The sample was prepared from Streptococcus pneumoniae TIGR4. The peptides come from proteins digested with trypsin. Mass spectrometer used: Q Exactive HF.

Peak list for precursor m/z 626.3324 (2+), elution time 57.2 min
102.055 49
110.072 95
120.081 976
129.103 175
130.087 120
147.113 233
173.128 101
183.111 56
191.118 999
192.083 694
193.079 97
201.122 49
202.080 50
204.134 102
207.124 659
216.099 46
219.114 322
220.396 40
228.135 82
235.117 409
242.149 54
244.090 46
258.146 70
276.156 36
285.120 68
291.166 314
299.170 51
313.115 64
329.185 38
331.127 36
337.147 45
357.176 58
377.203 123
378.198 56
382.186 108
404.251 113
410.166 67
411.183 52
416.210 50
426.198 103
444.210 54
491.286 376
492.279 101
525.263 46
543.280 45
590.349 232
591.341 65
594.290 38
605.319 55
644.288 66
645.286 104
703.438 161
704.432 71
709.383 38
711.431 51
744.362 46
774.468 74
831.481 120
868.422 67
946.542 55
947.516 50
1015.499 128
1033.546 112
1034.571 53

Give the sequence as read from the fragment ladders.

The neutral mass calculated from the precursor m/z 626.3324 and charge 2+ is 1250.650 Da.

From a start of water plus a proton (19.018), the y ions read from the C-terminal end:
y1 147.113: +128.095 = K
y2 204.134: +57.021 = G
y3 291.166: +87.032 = S
y4 404.251: +113.085 = L/I
y5 491.286: +87.035 = S
y6 590.349: +99.063 = V
y7 703.438: +113.089 = L/I
y8 774.468: +71.030 = A
y9 831.481: +57.013 = G
y11 1033.546: +202.065 = possibly A + M, or D + S (order not shown)
Remaining mass between the last y ion and MH+: 218.11 = possibly A + F (order not shown)

The steps fix (218.11 Da)(202.065 Da)GALVSLSGK, where a mass stands for residues that they leave open. Each L may be isoleucine.

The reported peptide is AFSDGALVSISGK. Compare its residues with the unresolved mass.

AF weighs 218.106, for the gap of 218.11.
SD weighs 202.059, for the gap of 202.065.
Total: 1250.651 Da calculated, 1250.650 Da from the precursor.

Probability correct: 99%
Assigned peaks:
m/z 147.113: y1 +K
m/z 204.134: y2 +G
m/z 291.166: y3 +S
m/z 404.251: y4 +I
m/z 491.286: y5 +S
m/z 590.349: y6 +V
m/z 703.438: y7 +L
m/z 774.468: y8 +A
m/z 831.481: y9 +G
m/z 1033.546: y11 +SD
m/z 219.114: b2 +AF
m/z 129.103: y1-H2O
m/z 130.087: y1-NH3
m/z 191.118: a2
m/z 173.128: internal-SI-CO
m/z 183.111: internal-SI-H2O
m/z 201.122: internal-SI
m/z 242.149: internal-GAL
m/z 244.090: internal-DGA
m/z 258.146: internal-ISG
m/z 331.127: internal-SDGA
m/z 357.176: internal-DGAL
m/z 120.081: immonium F